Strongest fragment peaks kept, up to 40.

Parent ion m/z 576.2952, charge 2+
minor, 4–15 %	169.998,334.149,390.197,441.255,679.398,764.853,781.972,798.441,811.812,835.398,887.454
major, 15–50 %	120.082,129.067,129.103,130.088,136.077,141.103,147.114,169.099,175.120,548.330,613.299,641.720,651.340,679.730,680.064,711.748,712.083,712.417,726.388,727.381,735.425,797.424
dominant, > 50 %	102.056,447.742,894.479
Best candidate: AGEPALGDFFK (0.99)
Chemical formula: C54H78N12O16
Matched intensity: 49%
Backbone bonds with an ion: 7 of 10
Source protein: Glycosyl transferase family 2 (C3Y92_18425, A0A4P6HPS2)
Order taken from the database: A1-G2, G7-D8
Identified fragments:
102.056: Imm-E
120.082: Imm-F
129.067: b2
129.103: y1-H2O
130.088: y1-NH3
147.114: y1
441.255: y3
447.742: y8(2+)
613.299: y5
726.388: y6
797.424: y7
894.479: y8

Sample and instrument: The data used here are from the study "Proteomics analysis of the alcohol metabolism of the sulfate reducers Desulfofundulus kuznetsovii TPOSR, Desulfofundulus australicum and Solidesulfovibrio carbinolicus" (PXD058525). Recorded for this sample: material: cells; genotype: wild type; treatment: electron donor: ethanol; dose: 20 mM; medium: sulfate basal medium with cobalt and vitamin B12; time: mid-exponential phase. Digestion: trypsin. Recorded with HCD fragmentation (instrument: Orbitrap Exploris 480).